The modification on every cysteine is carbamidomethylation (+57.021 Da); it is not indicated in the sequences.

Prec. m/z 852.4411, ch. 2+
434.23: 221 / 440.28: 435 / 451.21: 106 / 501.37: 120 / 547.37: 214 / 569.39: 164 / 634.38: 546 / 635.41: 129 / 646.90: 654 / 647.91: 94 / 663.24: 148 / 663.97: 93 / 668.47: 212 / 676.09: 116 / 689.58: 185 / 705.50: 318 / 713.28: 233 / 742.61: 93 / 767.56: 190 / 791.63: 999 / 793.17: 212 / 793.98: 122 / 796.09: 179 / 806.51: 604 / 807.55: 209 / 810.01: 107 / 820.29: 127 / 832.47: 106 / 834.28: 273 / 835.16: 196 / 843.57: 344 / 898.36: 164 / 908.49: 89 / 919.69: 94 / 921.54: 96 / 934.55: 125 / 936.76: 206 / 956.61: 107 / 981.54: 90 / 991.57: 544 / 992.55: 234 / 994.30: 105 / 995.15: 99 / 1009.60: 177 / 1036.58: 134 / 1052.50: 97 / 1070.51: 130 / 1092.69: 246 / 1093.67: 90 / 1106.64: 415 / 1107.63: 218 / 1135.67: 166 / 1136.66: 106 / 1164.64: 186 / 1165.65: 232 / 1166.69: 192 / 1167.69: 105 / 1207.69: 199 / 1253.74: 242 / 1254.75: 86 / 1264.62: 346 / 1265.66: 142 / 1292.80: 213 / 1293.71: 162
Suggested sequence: LGGVGLDTHWVEPAPR - 0.99
Modified residues: none; Monoisotopic mass: 1702.8791 Da; Bonds covered: 9 of 15; Precursor neutral mass: 1702.868 Da; Residues whose order the peaks leave open: G3-V4, G5-L6, H9-W10, P13-R16
Fragment matches:
434.23: 221 (n/a) / 440.28: 435 (y4+) / 451.21: 106 (n/a) / 501.37: 120 (n/a) / 547.37: 214 (n/a) / 569.39: 164 (y5+) / 634.38: 546 (n/a) / 635.41: 129 (n/a) / 646.90: 654 (n/a) / 647.91: 94 (n/a) / 663.24: 148 (n/a) / 663.97: 93 (n/a) / 668.47: 212 (y6+) / 676.09: 116 (n/a) / 689.58: 185 (y12++) / 705.50: 318 (n/a) / 713.28: 233 (n/a) / 742.61: 93 (n/a) / 767.56: 190 (y14++) / 791.63: 999 (n/a) / 793.17: 212 (n/a) / 793.98: 122 (n/a) / 796.09: 179 (y15++) / 806.51: 604 (n/a) / 807.55: 209 (n/a) / 810.01: 107 (n/a) / 820.29: 127 (n/a) / 832.47: 106 (b9-H2O+) / 834.28: 273 (n/a) / 835.16: 196 (n/a) / 843.57: 344 (parent-H2O++) / 898.36: 164 (n/a) / 908.49: 89 (n/a) / 919.69: 94 (n/a) / 921.54: 96 (n/a) / 934.55: 125 (n/a) / 936.76: 206 (n/a) / 956.61: 107 (n/a) / 981.54: 90 (n/a) / 991.57: 544 (y8+) / 992.55: 234 (y8+ iso1) / 994.30: 105 (n/a) / 995.15: 99 (n/a) / 1009.60: 177 (n/a) / 1036.58: 134 (b10+) / 1052.50: 97 (n/a) / 1070.51: 130 (n/a) / 1092.69: 246 (y9+) / 1093.67: 90 (y9+ iso1) / 1106.64: 415 (n/a) / 1107.63: 218 (n/a) / 1135.67: 166 (b11+) / 1136.66: 106 (b11+ iso1) / 1164.64: 186 (n/a) / 1165.65: 232 (n/a) / 1166.69: 192 (n/a) / 1167.69: 105 (n/a) / 1207.69: 199 (y10+) / 1253.74: 242 (n/a) / 1254.75: 86 (n/a) / 1264.62: 346 (b12+) / 1265.66: 142 (b12+ iso1) / 1292.80: 213 (n/a) / 1293.71: 162 (n/a)

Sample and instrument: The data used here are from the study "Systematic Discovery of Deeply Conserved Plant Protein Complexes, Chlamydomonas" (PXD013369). Sample origin: Chlamydomonas reinhardtii. Sample details: run type: fraction series; strain: UTEX 2337 (cell wall-less); material: whole cells; extract: nuclear extract (CelLytic PN kit); method: size exclusion fractionation (BioSep-SEC-s4000), Orbitrap Fusion; fraction: 34. Digestion of the proteins employed trypsin. Low-resolution MS/MS; allow 0.5 m/z on fragment masses.